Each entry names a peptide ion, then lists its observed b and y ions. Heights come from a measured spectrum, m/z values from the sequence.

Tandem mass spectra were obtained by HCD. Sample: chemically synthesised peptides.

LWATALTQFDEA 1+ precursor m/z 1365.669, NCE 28
{472.26, 32}(b4) {481.19, 21}(y4) {543.29, 100}(b5)
{609.25, 29}(y5) {656.38, 100}(b6) {710.30, 55}(y6)
{757.42, 56}(b7) {885.48, 59}(b8) {1032.55, 82}(b9)

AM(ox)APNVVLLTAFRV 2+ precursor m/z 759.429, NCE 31
{219.08, 81}(b2) {290.12, 45}(b3) {421.26, 8}(y3)
{492.29, 19}(y4) {593.34, 31}(y5) {600.28, 14}(b6)
{614.87, 15}(y11^2) {699.35, 6}(b7) {706.42, 34}(y6)
{819.51, 72}(y7) {918.58, 79}(y8) {1017.65, 21}(y9)
{1131.69, 14}(y10) {1228.74, 100}(y11) {1299.78, 44}(y12)

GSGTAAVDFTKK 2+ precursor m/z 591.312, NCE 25
{145.06, 11}(b2) {147.11, 16}(y1) {275.21, 9}(y2)
{303.13, 34}(b4) {374.17, 21}(b5) {376.26, 9}(y3)
{404.73, 3}(y7^2) {440.25, 14}(y8^2) {445.20, 13}(b6)
{490.77, 32}(y9^2) {519.28, 92}(y10^2) {523.32, 27}(y4)
{544.27, 8}(b7) {562.80, 25}(y11^2) {638.35, 50}(y5)
{659.30, 9}(b8) {737.42, 62}(y6) {806.37, 2}(b9)
{808.46, 100}(y7) {879.49, 78}(y8) {907.42, 3}(b10)
{980.54, 7}(y9) {1035.51, 4}(b11) {1037.56, 14}(y10)

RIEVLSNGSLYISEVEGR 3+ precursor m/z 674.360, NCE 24
{175.12, 7}(y1) {232.14, 9}(y2) {338.67, 2}(y6^2)
{361.18, 11}(y3) {395.21, 9}(y7^2) {435.25, 9}(b8^2)
{460.25, 13}(y4) {476.74, 11}(y8^2) {478.76, 9}(b9^2)
{535.30, 13}(b10^2) {589.29, 26}(y5) {611.39, 11}(b5)
{616.84, 22}(b11^2) {673.38, 11}(b12^2) {676.33, 100}(y6)
{698.42, 7}(b6) {716.89, 9}(b13^2) {762.39, 2}(y14^2)
{789.41, 59}(y7) {812.46, 4}(b7) {830.95, 4}(b15^2)
{869.48, 7}(b8) {895.47, 4}(b16^2) {952.47, 48}(y8)
{956.52, 17}(b9) {1065.56, 9}(y9) {1069.60, 46}(b10)
{1232.66, 24}(b11)

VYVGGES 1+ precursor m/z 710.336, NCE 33
{235.09, 3}(y2) {263.14, 100}(b2) {292.11, 3}(y3)
{349.14, 11}(y4) {362.21, 6}(b3) {419.23, 3}(b4)
{448.20, 19}(y5) {611.27, 3}(y6)

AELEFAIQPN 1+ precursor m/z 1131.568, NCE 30
{133.06, 44}(y1) {201.09, 29}(b2) {230.11, 69}(y2)
{314.17, 44}(b3) {358.17, 18}(y3) {443.21, 48}(b4)
{590.28, 37}(b5) {661.32, 100}(b6) {774.40, 33}(b7)